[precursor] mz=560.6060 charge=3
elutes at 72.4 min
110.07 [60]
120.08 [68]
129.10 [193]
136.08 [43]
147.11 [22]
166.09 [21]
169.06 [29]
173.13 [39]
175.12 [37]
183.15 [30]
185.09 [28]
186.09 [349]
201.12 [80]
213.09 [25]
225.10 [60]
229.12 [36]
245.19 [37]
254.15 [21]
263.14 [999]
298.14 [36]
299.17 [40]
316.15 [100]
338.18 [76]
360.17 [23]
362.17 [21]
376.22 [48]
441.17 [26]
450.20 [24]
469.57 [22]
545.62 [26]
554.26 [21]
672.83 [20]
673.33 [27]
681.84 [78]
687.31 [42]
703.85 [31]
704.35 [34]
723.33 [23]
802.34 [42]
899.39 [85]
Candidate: SHTDIKVPDFSDYR
Assignment confidence: 99%
Alternatives: n/a
Mods: none
Share of listed intensity explained: 19%
Cleavages seen: 8 of 13
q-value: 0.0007
Source protein: Cytochrome b-c1 complex subunit Rieske, mitochondrial (UQCRFS1, P13272)
Location: 79-92
Species: Bos taurus
Measured neutral mass: 1678.796 Da
Cleavage: one end was not made by the enzyme
Peak assignments: 899.39 -> y7, 338.18 -> y2, 120.08 -> immonium F, 110.07 -> immonium H, 225.10 -> b2, 136.08 -> immonium Y, 802.34 -> y6, 687.31 -> y5, 175.12 -> y1, 441.17 -> b4, 450.20 -> y7++, 554.26 -> b5

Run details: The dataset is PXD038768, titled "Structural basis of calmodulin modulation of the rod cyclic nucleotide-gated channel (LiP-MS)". The specimen is from Bos taurus. Rod outer segments in LiP buffer, calmodulin titration, 5 min proteinase K or water, boiled, deoxycholate, TCEP/iodoacetamide, trypsin/Lys-C, C18 cleanup; Easy-nLC 1200 C18 120 min gradient, Orbitrap Exploris 480, 41-window DIA; pooled DDA for library. Proteins were proteolysed with trypsin. Instrument: Orbitrap Exploris 480 (fragmentation by HCD).